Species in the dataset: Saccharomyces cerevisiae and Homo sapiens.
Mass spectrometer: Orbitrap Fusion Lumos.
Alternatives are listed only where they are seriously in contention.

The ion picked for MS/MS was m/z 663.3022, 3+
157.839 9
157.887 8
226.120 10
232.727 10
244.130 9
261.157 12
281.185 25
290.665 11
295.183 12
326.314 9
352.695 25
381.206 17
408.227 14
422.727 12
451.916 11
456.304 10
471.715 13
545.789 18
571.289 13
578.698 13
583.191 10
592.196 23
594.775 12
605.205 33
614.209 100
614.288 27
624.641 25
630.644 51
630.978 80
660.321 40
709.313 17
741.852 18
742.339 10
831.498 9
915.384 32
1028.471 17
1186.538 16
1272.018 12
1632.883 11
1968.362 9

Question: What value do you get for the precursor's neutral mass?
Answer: 1986.885 Da, calculated as (m/z − 1.00728) × 3.

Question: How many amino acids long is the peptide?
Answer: Residue count: 16.

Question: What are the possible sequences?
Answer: RVLT(ph)HDGTLDNDYFNK, probability 99%

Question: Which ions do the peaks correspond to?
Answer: y(2) +NK 261.157; y(3) +F 408.227; y(4) +Y 571.289; y(7) +DND 915.384; y(8) +L 1028.471; y(10) +GT 1186.538; b(10)^2+ 594.775; b(12)^2+ +ND 709.313; y(2)-NH3 244.130; b(5)-H3PO4^2+ 295.183; b(6)-H3PO4^2+ 352.695; b(7)-H3PO4^2+ 381.206; b(8)-H2O^2+ 471.715; b(10)-H3PO4^2+ 545.789; b(12)-H3PO4^2+ 660.321; b(13)-H3PO4^2+ 741.852; p-H3PO4^3+ 630.644; p-H3PO4^3+ isotope 630.978